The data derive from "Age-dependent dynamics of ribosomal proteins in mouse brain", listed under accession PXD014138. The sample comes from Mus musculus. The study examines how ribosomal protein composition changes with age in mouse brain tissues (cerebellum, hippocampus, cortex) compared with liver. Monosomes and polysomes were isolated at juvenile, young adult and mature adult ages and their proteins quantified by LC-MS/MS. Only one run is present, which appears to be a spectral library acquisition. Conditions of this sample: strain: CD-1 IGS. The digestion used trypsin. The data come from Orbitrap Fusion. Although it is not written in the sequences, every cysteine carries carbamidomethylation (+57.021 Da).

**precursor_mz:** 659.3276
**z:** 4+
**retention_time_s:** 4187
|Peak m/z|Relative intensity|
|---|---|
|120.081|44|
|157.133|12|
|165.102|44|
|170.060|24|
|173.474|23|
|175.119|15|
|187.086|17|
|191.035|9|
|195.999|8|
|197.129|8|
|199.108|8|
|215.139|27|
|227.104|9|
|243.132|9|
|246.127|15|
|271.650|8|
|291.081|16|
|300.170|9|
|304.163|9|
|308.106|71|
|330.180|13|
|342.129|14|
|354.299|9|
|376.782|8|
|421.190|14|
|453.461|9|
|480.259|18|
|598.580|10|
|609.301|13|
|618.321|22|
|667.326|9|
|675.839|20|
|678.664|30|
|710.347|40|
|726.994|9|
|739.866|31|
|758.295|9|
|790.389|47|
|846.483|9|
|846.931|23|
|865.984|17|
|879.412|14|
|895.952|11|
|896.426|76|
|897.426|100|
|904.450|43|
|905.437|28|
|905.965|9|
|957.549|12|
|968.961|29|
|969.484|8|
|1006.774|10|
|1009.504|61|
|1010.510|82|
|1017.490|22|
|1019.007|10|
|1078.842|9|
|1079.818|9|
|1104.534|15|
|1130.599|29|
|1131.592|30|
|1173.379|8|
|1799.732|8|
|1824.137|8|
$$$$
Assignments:
y1 +R 175.119
y2 +E 304.163
y7^2 480.259
y9^2 +FE 618.321
y10^2 +D 675.839
y11^2 +Q 739.866
y12^2 +T 790.389
y13^2 +L 846.931
y14^2 +D 904.450
y15^2 +E 968.961
y16^2 +P 1017.490
y16^3 678.664
y18^2 +SS 1104.534
b2 +EL 243.132
y10-17^2 667.326
a2 215.139
PED internal 342.129
imm(F) 120.081
Candidate peptides:
1) ELALSSPEDLTQDFEELKREER	99%
Modified residues: none
Elemental formula: C112H180N30O43
Calculated monoisotopic mass: 2633.2821 Da
Backbone bonds with an ion: 13 of 21
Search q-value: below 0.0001
Source protein: Microtubule-associated protein 1A (Map1a, Q9QYR6)
Residues: 522-543
Protein's organism: Mus musculus
Neutral mass: 2633.281 Da
Probable second peptide in the scan: FCIWTESAFR (2+), giving b2 308.106, b3 421.190, y5 609.301, y6 710.347, y7 896.426, y8 1009.504